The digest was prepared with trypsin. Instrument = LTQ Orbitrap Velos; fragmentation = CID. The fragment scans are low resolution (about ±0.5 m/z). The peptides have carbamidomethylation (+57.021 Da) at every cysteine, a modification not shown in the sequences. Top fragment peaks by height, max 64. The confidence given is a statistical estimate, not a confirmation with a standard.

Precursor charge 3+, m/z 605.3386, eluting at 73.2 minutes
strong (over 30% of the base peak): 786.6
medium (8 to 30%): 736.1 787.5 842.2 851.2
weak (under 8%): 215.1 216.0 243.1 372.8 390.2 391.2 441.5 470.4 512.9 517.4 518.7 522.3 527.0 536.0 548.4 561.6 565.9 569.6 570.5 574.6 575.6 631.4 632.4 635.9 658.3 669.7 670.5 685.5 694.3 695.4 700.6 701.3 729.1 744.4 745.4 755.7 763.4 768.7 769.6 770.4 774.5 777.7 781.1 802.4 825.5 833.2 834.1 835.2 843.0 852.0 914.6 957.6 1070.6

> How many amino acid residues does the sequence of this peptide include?
The peptide has 16 residues.

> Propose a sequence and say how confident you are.
IETTVRAEGLINQLEK
Assignment confidence: 99%
Close rivals: none in contention

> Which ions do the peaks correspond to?
786.6 [y14++], 842.2 [y15-H2O++], 851.2 [y15++], 736.1 [y13++], 631.4 [y5], 685.5 [y12++], 744.4 [y6], 243.1 [b2], 777.7 [y14-H2O++], 215.1 [a2], 635.9 [y11++], 632.4 [y5 isotope], 745.4 [y6 isotope]

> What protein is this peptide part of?
Chaperone protein DnaK (dnaK, Q49539, Mesomycoplasma hyopneumoniae), residues 505 to 520.

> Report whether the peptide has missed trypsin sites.
Uncut after R6; total 1.

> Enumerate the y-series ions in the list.
y5, y6, y11, y12, y13, y14 and y15.